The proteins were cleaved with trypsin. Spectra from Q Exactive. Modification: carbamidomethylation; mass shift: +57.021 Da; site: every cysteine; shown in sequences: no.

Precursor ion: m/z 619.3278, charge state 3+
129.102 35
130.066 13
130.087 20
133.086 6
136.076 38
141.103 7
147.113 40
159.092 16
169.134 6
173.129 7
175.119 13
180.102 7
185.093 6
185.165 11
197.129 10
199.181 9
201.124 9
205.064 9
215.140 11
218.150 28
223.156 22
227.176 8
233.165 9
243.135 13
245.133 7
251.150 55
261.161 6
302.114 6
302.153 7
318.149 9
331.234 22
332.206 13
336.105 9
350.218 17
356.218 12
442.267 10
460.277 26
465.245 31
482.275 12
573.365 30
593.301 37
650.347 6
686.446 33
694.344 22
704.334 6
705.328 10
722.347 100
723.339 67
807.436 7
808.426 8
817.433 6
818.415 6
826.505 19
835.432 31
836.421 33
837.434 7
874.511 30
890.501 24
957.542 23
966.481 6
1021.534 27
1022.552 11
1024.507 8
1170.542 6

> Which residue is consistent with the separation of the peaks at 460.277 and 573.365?
Difference 113.088, in line with leucine or isoleucine (L/I) (residue mass 113.084).

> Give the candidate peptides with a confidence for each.
HLVDQELMGM[+15.9949]LIELAK - high; HLVDQELM[+15.9949]GMLIELAK - very low

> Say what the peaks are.
b6 at 722.347, b2 at 251.150, y1 at 147.113, b5 at 593.301, y1-H2O at 129.102, y6 at 686.446, b4 at 465.245, b7 at 835.432, y5 at 573.365, y2 at 218.150, y9 at 1021.534, y4 at 460.277, y8 at 890.501, y9-CH4SO at 957.542, a2 at 223.156, y3 at 331.234, y1-NH3 at 130.087, y8-CH4SO at 826.505, b3 at 350.218, int EL at 243.135, b3-H2O at 332.206, int LIE at 356.218, int EL-CO at 215.140, y4-H2O at 442.267, int MGM[+15.9949] at 336.105, int GM[+15.9949] at 205.064, y2-NH3 at 201.124, int LI-CO at 199.181, int GM[+15.9949]L at 318.149, int LI at 227.176, int LMG at 302.153, int LM at 245.133, a7 at 807.436, b6-H2O at 704.334

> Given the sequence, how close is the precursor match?
Theoretical m/z = 619.3267, thus error = +1.7 ppm.

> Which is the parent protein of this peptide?
Glucose-6-phosphate isomerase (M513_06373, A0A085M671), residues 209 to 224.